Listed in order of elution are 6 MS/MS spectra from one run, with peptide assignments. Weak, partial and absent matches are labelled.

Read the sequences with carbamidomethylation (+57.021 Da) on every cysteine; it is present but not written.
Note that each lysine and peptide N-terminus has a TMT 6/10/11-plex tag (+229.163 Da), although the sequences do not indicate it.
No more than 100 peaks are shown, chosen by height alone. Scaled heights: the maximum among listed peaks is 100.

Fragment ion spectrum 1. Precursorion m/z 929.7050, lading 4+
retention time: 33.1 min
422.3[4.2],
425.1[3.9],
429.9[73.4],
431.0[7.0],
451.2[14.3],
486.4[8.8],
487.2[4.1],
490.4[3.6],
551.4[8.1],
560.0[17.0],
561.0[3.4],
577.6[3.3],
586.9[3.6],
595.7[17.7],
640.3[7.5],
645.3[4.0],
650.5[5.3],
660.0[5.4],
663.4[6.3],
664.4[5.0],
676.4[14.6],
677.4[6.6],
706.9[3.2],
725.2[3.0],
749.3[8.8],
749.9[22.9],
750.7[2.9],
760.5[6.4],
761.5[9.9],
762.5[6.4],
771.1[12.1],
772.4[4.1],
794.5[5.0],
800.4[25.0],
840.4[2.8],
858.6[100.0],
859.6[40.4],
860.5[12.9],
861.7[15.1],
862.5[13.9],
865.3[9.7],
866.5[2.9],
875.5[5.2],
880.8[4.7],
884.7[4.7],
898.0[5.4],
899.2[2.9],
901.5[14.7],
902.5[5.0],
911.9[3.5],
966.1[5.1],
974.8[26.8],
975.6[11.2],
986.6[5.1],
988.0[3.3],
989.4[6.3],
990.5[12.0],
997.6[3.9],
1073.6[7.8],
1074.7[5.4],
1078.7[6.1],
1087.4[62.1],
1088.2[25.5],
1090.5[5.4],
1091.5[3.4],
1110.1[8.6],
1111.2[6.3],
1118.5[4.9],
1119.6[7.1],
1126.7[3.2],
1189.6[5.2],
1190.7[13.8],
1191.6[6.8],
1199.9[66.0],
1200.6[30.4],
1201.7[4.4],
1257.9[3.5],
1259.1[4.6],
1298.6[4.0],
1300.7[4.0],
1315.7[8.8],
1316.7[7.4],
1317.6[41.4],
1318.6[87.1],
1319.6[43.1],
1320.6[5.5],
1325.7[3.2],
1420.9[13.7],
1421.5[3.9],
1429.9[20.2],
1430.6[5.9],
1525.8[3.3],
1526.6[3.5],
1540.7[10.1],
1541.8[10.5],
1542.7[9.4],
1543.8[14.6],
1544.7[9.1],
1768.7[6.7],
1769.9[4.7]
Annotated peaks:
490.4 → y2+
761.5 → y5+
858.6 → y6+
429.9 → y6++
986.6 → y7+
1073.6 → y8+
974.8 → y16++
1087.4 → y18++
1199.9 → y20++
645.3 → b5+
760.5 → b6+
990.5 → b8+
1119.6 → b9+
1318.6 → b11+
1543.8 → b13+
997.6 → b17++
1110.1 → b19++
1429.9 → b25++
1300.7 → b11-H2O+
1525.8 → b13-H2O+
1420.9 → b25-H2O++
1190.7 → b10+ or y20-H2O++
859.6 → y6+ iso1
1074.7 → y8+ iso1
1319.6 → b11+ iso1
1544.7 → b13+ iso1
Sequences that fit: {"DGGGEN(deam)TEEAQPQPQPQPQPQAQSQPPSSNK": "50%", "DGGGENTEEAQ(deam)PQPQPQPQPQAQSQPPSSNK": "15%", "DGGGENTEEAQPQ(deam)PQPQPQPQAQSQPPSSNK": "10%", "DGGGENTEEAQPQPQ(deam)PQPQPQAQSQPPSSNK": "5%"}
Measured neutral mass: 3714.791 Da

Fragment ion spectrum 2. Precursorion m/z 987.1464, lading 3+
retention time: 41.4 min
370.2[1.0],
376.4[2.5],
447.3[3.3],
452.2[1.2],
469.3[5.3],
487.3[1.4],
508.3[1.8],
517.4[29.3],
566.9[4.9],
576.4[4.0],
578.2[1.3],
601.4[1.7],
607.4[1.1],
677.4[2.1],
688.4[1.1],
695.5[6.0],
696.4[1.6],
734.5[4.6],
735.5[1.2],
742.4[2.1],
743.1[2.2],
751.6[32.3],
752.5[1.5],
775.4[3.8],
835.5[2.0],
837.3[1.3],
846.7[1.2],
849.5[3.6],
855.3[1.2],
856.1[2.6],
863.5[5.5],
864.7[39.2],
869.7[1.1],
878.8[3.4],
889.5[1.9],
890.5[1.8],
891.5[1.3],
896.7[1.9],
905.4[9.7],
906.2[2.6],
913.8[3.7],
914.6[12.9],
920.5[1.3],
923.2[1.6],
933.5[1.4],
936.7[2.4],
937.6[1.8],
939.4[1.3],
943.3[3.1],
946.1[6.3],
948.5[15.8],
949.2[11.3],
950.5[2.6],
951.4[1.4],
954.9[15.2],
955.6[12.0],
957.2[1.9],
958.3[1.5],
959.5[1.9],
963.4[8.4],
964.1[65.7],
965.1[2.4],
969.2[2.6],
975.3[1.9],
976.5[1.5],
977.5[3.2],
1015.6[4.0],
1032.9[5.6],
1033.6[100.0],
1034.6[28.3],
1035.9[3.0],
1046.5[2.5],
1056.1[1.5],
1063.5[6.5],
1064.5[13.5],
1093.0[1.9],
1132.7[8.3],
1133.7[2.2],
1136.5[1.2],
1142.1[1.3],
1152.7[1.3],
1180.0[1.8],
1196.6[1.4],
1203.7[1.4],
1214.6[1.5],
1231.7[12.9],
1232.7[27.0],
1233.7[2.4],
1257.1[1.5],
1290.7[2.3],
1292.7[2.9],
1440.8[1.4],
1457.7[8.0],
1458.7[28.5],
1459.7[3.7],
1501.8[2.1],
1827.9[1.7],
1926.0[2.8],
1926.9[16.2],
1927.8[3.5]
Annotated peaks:
376.4 → y1+
447.3 → y2+
576.4 → y3+
677.4 → y4+
734.5 → y5+
849.5 → y6+
936.7 → y7+
1033.6 → y8+
517.4 → y8++
1132.7 → y9+
566.9 → y9++
1290.7 → y11+
751.6 → y13++
864.7 → y15++
949.2 → y17++
1035.9 → y19++
775.4 → b5+
1063.5 → b8+
1231.7 → b10+
1457.7 → b12+
835.5 → b14++
1827.9 → b16+
914.6 → b16++
1926.9 → b17+
964.1 → b17++
1015.6 → y8-H2O+
743.1 → y13-H2O++
856.1 → y15-H2O++
1046.5 → b8-NH3+
905.4 → b16-H2O++
954.9 → b17-H2O++
948.5 → a7+
735.5 → y5+ iso1
937.6 → y7+ iso1
1034.6 → y8+ iso1
1133.7 → y9+ iso1
1927.8 → b17+ iso1
Sequences that fit: {"QENSSNSSPAPEPN(deam)SAVPSDGTEAK": "45%", "QENSSN(deam)SSPAPEPNSAVPSDGTEAK": "35%"}
Measured neutral mass: 2958.417 Da

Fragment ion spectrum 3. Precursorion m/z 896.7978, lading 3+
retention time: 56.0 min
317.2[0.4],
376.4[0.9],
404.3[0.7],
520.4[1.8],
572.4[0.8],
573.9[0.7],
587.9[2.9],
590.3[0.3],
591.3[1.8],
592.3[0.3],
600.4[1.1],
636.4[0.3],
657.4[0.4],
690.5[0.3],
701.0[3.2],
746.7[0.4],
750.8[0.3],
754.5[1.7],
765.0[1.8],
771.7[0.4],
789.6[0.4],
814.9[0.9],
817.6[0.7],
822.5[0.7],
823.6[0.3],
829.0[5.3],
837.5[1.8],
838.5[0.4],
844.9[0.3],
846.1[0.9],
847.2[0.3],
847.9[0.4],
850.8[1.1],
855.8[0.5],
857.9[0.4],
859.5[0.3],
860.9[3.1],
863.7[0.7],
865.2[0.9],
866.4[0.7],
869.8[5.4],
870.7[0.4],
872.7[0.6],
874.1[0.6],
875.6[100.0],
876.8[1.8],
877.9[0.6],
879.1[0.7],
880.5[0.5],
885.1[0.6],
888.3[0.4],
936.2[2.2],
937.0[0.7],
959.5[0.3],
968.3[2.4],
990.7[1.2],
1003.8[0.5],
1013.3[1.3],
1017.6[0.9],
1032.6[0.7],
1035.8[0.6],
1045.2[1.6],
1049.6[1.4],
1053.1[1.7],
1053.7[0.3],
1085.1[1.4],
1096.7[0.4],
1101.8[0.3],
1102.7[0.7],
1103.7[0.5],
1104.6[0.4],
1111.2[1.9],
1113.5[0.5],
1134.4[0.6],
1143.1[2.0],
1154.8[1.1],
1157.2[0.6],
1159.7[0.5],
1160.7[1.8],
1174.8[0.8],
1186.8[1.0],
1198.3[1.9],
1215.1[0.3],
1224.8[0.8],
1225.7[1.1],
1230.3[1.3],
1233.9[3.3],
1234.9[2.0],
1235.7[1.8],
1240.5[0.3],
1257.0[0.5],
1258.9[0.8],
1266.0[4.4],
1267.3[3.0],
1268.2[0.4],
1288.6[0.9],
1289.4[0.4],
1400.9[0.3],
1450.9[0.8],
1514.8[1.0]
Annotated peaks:
1143.1 → y16++
587.9 → b7++
829.0 → b11++
968.3 → b13++
Sequences that fit: {"SSPVGCKPEQQMM(ox)YAGSK": "55%", "SSPVGCKPEQQM(ox)MYAGSK": "35%"}
Measured neutral mass: 2687.372 Da

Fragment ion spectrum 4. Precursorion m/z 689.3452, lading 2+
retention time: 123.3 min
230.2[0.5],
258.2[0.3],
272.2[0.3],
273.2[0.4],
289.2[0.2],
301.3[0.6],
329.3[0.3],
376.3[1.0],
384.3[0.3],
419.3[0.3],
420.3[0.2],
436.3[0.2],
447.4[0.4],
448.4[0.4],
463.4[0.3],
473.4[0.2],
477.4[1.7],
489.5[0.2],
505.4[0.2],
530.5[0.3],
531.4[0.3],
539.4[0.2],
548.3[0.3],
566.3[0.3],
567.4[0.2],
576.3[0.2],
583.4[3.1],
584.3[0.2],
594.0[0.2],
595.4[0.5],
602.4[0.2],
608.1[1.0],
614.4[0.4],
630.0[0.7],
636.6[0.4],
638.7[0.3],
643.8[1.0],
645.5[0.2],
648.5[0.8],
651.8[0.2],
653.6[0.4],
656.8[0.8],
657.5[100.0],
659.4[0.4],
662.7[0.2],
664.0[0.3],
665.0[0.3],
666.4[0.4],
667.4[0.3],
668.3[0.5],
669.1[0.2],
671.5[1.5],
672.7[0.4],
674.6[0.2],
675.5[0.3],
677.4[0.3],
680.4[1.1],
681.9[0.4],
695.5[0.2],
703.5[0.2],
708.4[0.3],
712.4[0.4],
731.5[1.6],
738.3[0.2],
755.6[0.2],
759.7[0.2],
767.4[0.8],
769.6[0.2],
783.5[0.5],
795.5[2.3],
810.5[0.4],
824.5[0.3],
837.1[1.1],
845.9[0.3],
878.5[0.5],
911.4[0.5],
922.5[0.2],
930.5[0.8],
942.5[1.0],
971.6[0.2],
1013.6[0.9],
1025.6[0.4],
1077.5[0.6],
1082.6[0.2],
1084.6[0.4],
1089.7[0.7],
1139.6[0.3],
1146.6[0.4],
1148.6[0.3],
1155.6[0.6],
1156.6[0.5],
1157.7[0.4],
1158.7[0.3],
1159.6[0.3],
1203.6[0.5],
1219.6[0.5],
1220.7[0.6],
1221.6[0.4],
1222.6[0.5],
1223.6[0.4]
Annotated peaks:
583.4 → y5+
795.5 → b5+
584.3 → y5+ iso1
Sequences that fit: {"AM(ox)FAEFFGGR": "60%"}
Measured neutral mass: 1376.676 Da

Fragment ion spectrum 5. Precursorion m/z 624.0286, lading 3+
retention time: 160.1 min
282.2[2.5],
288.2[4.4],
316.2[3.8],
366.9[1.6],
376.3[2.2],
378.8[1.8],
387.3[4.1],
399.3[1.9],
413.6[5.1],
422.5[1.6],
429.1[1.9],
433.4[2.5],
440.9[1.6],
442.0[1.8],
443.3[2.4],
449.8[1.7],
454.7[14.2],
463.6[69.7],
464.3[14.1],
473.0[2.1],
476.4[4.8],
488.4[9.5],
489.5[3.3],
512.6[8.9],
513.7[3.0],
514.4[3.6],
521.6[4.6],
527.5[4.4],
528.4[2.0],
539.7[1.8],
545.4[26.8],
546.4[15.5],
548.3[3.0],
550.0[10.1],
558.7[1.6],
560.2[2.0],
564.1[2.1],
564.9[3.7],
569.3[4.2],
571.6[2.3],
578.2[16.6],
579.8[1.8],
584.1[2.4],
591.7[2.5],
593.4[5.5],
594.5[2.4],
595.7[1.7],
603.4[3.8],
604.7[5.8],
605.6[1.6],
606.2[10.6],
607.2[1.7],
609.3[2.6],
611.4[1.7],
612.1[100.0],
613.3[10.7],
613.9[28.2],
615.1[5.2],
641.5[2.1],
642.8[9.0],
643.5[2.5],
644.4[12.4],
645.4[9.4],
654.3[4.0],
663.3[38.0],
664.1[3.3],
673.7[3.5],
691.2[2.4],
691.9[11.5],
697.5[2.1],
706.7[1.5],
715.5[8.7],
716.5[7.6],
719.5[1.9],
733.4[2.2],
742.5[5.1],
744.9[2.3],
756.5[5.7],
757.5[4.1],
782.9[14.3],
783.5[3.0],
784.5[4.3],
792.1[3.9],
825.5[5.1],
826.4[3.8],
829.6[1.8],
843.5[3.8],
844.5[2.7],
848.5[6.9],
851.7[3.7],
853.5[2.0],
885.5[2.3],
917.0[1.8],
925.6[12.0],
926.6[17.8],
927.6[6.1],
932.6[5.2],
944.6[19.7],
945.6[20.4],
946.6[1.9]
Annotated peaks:
288.2 → y2+
387.3 → y3+
488.4 → y4+
545.4 → y5+
644.4 → y6+
715.5 → y7+
925.6 → y9+
463.6 → y9++
593.4 → b3+
756.5 → b4+
843.5 → b5+
944.6 → b6+
578.2 → b8++
663.3 → b10++
825.5 → b5-H2O+
926.6 → b6-H2O+
512.6 → b7-H2O++
489.5 → y4+ iso1
594.5 → b3+ iso1
927.6 → b6-H2O+ iso1
Sequences that fit: {"ISYYSTPIAVGTVIR picked at isotope +1": "99%"}
Matched intensity: 38% | Measured neutral mass: 1869.064 Da (M+1 peak)

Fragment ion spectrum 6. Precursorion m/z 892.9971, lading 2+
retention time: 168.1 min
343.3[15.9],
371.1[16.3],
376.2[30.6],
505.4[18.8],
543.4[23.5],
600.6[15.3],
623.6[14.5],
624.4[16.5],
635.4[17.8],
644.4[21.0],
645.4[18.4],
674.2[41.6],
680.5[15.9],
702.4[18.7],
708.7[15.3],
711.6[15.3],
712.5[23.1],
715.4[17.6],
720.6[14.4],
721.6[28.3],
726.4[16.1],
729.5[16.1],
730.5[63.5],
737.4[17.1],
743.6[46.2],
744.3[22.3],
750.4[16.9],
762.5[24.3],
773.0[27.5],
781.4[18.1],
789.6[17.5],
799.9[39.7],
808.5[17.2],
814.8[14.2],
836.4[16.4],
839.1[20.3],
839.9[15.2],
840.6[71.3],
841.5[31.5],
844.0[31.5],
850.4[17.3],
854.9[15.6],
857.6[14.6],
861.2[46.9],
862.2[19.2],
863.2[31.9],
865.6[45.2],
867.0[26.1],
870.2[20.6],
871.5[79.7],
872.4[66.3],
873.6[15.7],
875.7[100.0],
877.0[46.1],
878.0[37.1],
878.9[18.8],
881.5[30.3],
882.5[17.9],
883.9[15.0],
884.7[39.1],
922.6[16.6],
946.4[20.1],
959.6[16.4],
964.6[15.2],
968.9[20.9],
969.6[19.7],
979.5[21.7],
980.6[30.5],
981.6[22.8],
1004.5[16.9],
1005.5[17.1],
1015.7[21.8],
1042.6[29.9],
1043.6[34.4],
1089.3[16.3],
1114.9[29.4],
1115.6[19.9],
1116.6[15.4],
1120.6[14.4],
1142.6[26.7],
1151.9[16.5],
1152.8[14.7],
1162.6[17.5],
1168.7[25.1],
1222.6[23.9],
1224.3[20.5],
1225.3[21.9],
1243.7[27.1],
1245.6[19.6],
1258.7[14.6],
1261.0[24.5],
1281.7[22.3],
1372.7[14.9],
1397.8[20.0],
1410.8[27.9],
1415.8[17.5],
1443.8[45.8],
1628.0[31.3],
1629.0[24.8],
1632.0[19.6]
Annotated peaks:
376.2 → y1+
505.4 → y2+
781.4 → y4+
1042.6 → y6+
343.3 → b1+
543.4 → b3+
644.4 → b4+
743.6 → b5+
1004.5 → b7+
883.9 → parent-H2O++
Sequences that fit: {"LAETVFNFQ(deam)EK": "80%", "LAETVFN(deam)FQEK": "20%"}
Measured neutral mass: 1783.980 Da

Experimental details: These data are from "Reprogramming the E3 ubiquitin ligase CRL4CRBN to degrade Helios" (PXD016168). Species: Homo sapiens. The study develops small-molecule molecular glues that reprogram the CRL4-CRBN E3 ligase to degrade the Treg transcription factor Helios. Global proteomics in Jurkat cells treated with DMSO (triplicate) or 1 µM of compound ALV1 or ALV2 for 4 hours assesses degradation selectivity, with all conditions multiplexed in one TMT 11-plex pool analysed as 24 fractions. The sample: run type: fraction series; strain: Jurkat; material: cells; health: T-cell acute lymphoblastic leukemia cell line; time: 4 hours; tmt channels: vehicle (DMSO) x3, ALV1 1 µM, ALV2 1 µM; fraction: 23. Cleaved with trypsin. Acquisition details: instrument Orbitrap Fusion Lumos, fragmentation CID. Fragment tolerance: 0.5 m/z.